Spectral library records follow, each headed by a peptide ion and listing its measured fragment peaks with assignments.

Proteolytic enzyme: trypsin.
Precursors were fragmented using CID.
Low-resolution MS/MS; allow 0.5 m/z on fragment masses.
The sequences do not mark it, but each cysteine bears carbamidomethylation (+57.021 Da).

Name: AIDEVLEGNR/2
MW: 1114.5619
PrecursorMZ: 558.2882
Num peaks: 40
346.14 32 y_3
459.90 18
466.06 15
475.12 40 y_4
501.75 10
506.25 15
514.37 12
517.01 21
522.34 11
523.14 71 y_9 2+
523.93 22
526.36 10
527.19 11
528.19 39 b_5
529.00 21
531.63 26
537.33 17
540.46 68
541.21 33
544.57 13
546.59 27
547.76 12
549.08 82 precursor-H2O 2+
549.86 100
552.07 12
588.32 49 y_5
589.31 14 y_5 iso1
641.41 28 b_6
687.44 15 y_6
695.37 9
742.99 11
751.53 10
752.38 9
757.62 9
770.39 32 b_7
771.60 12
885.42 14
886.54 13
931.50 28 y_8
932.46 12 y_8 iso1
Chance of being right: 0.99